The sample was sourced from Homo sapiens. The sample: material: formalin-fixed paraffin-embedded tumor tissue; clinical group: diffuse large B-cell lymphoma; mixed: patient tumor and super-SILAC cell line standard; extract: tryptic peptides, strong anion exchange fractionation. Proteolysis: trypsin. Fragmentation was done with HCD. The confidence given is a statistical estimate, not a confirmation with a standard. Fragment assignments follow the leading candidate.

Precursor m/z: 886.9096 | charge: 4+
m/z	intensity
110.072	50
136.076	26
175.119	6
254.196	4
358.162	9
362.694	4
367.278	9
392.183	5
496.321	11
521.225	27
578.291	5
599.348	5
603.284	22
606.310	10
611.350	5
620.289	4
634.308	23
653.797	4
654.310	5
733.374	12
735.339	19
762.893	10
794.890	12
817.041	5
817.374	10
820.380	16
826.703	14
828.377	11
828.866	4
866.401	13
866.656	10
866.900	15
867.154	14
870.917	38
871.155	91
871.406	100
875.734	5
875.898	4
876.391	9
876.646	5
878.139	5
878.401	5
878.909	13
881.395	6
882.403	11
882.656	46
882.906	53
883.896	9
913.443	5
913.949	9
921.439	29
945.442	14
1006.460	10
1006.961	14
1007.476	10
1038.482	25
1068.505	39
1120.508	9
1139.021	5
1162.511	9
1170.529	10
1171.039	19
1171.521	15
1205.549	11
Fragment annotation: 175.12: y1 +R; 578.29: y5; 820.38: y7 +NQ; 921.44: y8 +T; 1068.51: y9 +F; 1205.55: y10 +H; 603.28: y10(2+); 735.34: y12(2+) +YT; 828.38: y14(2+) +AD; 876.39: y23(3+); 362.69: b6(2+); 794.89: b14(2+); 945.44: b17(2+) +GED; 654.31: b18(3+) +A; 1038.48: b19(2+) +D; 1170.53: b21(2+) +YT; 878.91: b16-H2O(2+); 882.40: prec-H2O(4+); 882.66: prec-NH3(4+); 110.07: Imm-H; 136.08: Imm-Y; 882.91: prec-NH3(4+) 13C; 1171.04: b21(2+) 13C
Proposed peptide: NERPARPPPPIM[+15.9949]TDGEDADYTHFTNQQSSTR
Confidence: 90%
Lower-ranked matches: none
PTMs: oxidation on M12 | Formula: C148H226N46O54S | Bond coverage: 12 of 30 | Observed mass: 3543.609 Da